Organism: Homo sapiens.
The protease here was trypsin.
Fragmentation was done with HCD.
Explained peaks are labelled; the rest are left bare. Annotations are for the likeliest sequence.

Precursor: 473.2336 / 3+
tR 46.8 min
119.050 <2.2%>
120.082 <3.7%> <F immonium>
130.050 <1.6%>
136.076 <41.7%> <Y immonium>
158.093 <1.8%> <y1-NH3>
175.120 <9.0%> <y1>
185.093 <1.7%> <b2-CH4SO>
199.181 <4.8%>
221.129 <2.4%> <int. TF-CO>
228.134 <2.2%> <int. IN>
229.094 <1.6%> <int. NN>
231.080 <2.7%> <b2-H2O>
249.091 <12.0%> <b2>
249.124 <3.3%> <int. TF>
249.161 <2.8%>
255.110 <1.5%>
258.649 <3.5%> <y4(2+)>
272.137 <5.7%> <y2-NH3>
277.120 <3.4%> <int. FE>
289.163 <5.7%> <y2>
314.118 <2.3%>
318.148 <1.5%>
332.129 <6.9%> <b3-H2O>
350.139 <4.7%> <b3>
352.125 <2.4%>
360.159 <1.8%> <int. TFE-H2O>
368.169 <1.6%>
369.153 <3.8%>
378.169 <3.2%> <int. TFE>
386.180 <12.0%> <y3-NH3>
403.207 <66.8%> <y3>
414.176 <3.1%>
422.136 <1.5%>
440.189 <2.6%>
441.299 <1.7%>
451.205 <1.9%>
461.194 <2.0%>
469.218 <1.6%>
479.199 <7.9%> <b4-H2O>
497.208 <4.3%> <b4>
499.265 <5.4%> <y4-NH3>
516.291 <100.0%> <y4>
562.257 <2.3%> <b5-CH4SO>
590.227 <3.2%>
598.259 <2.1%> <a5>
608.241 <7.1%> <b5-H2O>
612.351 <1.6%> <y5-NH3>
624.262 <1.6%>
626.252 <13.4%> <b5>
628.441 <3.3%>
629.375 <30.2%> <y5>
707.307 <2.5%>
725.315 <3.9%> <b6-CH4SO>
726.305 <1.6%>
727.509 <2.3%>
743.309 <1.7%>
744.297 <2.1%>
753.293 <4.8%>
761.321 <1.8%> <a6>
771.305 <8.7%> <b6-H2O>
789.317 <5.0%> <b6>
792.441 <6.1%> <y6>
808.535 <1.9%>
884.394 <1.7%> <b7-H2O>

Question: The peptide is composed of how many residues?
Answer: The peptide has 11 residues.

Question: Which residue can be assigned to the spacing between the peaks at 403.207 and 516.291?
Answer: The gap equals 113.084 and corresponds to leucine or isoleucine (L/I), which has a residue mass of 113.084.

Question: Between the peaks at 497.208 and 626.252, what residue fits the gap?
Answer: The gap amounts to 129.044; the matching residue is glutamate (E) at residue mass 129.043.

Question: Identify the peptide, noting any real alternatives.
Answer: M(+15.99)TTFEYLINNR
Probability correct: 99%